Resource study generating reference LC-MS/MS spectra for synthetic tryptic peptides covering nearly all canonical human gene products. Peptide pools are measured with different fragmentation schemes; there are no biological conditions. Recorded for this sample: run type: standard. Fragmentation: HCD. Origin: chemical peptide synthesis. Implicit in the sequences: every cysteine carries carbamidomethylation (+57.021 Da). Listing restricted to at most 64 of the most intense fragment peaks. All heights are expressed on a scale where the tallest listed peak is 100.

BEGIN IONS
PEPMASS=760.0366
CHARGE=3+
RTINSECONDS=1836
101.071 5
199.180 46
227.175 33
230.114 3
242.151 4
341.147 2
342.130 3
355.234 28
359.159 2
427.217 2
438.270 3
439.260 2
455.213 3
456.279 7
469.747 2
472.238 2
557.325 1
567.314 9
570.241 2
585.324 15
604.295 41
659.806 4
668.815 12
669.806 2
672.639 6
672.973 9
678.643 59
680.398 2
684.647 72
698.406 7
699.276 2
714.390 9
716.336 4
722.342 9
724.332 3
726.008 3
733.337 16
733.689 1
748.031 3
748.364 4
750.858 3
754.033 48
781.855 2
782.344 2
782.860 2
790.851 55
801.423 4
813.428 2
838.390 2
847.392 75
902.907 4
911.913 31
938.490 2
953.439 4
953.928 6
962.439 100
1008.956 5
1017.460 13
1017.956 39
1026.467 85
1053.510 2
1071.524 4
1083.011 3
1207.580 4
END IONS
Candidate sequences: {"LIQTELDEEPGDHSPGQGSLR": "99%"}
PTMs: none; Formula: C95H152N28O37; Theoretical neutral mass: 2277.0873 Da; Error: +0.3 ppm; Intensity explained: 87%; Bond coverage: 13 of 20; Measured neutral mass: 2277.088 Da; Order taken from the database: P10-G11, P15-R21
Peak assignments: 714.390 -> y7 | 801.423 -> y8 +S | 469.747 -> y9²⁺ +H | 1053.510 -> y10 +D | 1207.580 -> y12 +PG | 604.295 -> y12²⁺ | 668.815 -> y13²⁺ +E | 733.337 -> y14²⁺ +E | 790.851 -> y15²⁺ +D | 847.392 -> y16²⁺ +L | 911.913 -> y17²⁺ +E | 962.439 -> y18²⁺ +T | 1026.467 -> y19²⁺ +Q | 684.647 -> y19³⁺ | 1083.011 -> y20²⁺ +I | 722.342 -> y20³⁺ | 227.175 -> b2 +LI | 355.234 -> b3 +Q | 456.279 -> b4 +T | 585.324 -> b5 +E | 698.406 -> b6 +L | 813.428 -> b7 +D | 1071.524 -> b9 +EE | 782.860 -> b14²⁺ | 659.806 -> y13-H2O²⁺ | 724.332 -> y14-H2O²⁺ | 782.344 -> y15-NH3²⁺ | 838.390 -> y16-H2O²⁺ | 902.907 -> y17-H2O²⁺ | 953.439 -> y18-H2O²⁺ | 953.928 -> y18-NH3²⁺ | 1017.460 -> y19-H2O²⁺ | 1017.956 -> y19-NH3²⁺ | 438.270 -> b4-H2O | 567.314 -> b5-H2O | 680.398 -> b6-H2O | 199.180 -> a2 | 754.033 -> parent-H2O³⁺ | 230.114 -> internal QT | 242.151 -> internal IQ | 341.147 -> internal QTE-H2O | 359.159 -> internal QTE | 472.238 -> internal IQTE | 101.071 -> imm Q